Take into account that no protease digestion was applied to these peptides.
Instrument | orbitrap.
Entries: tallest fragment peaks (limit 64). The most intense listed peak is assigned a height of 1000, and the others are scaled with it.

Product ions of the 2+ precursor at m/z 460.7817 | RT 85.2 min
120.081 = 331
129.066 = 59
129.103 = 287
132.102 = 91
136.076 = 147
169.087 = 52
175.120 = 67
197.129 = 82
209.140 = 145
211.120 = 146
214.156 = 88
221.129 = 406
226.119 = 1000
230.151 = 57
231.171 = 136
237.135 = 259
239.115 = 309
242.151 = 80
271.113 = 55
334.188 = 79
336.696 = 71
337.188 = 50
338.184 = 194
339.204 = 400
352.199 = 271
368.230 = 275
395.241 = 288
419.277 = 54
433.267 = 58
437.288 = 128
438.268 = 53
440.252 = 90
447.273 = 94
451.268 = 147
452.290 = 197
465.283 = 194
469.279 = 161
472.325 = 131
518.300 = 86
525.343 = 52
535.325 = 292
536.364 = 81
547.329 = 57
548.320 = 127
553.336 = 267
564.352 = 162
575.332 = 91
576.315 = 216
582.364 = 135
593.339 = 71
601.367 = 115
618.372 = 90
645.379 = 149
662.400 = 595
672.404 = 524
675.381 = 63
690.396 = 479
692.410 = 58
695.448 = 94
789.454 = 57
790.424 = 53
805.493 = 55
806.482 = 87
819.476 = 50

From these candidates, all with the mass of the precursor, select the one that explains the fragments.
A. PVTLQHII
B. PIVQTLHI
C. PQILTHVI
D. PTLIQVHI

(C)
Matched b and y ion counts: 4 for A, 5 for B, 11 for C and 5 for D.

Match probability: 99%
Ions assigned:
132.102	y(1)
231.171	y(2)
368.230	y(3)
469.279	y(4)
582.364	y(5)
695.448	y(6)
226.119	b(2)
339.204	b(3)
452.290	b(4)
553.336	b(5)
690.396	b(6)
451.268	y(4)-H2O
564.352	y(5)-H2O
805.493	y(7)-H2O
806.482	y(7)-NH3
535.325	b(5)-H2O
336.696	b(6)-H2O(2+)
337.188	b(6)-NH3(2+)
525.343	a(5)
662.400	a(6)
209.140	int(HV-CO)
211.120	int(TH-CO)
214.156	int(QI-CO)
237.135	int(HV)
239.115	int(TH)
242.151	int(QI)
334.188	int(LTH-H2O)
338.184	int(THV)
352.199	int(LTH)
465.283	int(ILTH)